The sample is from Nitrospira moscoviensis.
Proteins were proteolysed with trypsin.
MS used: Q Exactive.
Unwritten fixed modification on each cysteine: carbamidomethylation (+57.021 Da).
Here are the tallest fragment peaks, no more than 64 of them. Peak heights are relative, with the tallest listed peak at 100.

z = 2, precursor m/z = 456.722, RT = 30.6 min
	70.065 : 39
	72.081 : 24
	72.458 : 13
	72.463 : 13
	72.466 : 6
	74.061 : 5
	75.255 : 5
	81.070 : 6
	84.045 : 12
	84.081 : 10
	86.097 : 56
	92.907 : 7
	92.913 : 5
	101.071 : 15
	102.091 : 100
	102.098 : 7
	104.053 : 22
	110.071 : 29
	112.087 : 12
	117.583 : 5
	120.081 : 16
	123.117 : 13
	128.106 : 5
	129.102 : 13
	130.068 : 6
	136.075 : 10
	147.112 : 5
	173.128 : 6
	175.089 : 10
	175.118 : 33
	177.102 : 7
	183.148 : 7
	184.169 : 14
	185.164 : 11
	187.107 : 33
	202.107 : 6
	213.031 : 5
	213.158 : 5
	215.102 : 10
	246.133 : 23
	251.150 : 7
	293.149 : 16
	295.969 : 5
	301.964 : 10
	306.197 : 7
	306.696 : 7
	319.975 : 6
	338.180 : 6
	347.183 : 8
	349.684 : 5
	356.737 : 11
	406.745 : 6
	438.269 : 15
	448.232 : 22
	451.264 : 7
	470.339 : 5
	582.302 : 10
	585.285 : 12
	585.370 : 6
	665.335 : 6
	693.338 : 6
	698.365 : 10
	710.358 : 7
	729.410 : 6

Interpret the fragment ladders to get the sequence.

The precursor at m/z 456.722, charge 2+, has a neutral mass of 911.429 Da.

y ladder, starting at 19.018 for water plus a proton, read from the C-terminus:
y1 175.118: +156.100 = R
y2 338.180: +163.062 = Y
y3 451.264: +113.084 = L/I
y4 582.302: +131.038 = M
y5 710.358: +128.056 = Q
From the last y ion up to MH+: 202.08 = a gap, perhaps A + M, or D + S, or T + T

Combined: <gap 202.08>QMLYR. These steps give only the mass of each gap. Any L could be I.

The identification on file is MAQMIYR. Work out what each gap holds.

MA weighs 202.078, for the gap of 202.08.
Peptide mass: 911.436 Da (calculated).

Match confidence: near certain, 99%
Ion assignments: immonium L/I = 86.097; y_1 = 175.118; immonium M = 104.053; immonium Q = 101.071; immonium Q-NH3 = 84.045; immonium R-NH3 = 112.087; a_2 = 175.089; immonium Y = 136.075; y_4 = 582.302; y_3 = 451.264; y_5 = 710.358; y_2 = 338.180; y_5-NH3 = 693.338